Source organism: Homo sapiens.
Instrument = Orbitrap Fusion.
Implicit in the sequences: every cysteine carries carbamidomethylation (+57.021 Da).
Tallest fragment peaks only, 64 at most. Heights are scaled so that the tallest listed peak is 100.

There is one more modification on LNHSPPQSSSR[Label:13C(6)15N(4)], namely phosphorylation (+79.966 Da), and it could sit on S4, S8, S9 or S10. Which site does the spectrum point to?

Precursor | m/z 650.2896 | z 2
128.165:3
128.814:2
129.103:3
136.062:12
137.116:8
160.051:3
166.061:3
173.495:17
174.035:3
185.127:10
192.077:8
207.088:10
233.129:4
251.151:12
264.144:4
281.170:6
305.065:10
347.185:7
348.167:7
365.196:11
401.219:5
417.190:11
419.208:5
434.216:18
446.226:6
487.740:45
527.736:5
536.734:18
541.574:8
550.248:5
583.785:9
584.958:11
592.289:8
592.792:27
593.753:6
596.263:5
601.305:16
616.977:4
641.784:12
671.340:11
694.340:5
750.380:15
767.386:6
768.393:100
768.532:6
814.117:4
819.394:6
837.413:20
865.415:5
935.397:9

The site turns out to be S4: LNHS[Phospho]PPQSSSR[Label:13C(6)15N(4)]. Placement on S4 fits y4 at 446.226, y6 at 671.340 and y7 at 768.393; placement on S8 does not. y4 at 446.226, y6 at 671.340 and y7 at 768.393 will fit S4 but will not fit S9. With the modification on S4 there is a fit to y4 at 446.226, y6 at 671.340 and y7 at 768.393; with it on S10 there is not.

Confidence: 0.99
Fragment matches: {"y1": 185.13, "int. HS[Phospho]": 305.07, "b3-H2O": 347.19, "b3-NH3": 348.17, "b3": 365.20, "y8-H3PO4++": 419.21, "b4-H3PO4": 434.22, "y4": 446.23, "y9-H3PO4++": 487.74, "y9++": 536.73, "y10++": 593.75, "prec-H3PO4++": 601.31, "prec-NH3++": 641.78, "y6": 671.34, "y7-H2O": 750.38, "y7": 768.39, "y8-H3PO4": 837.41, "y8": 935.40}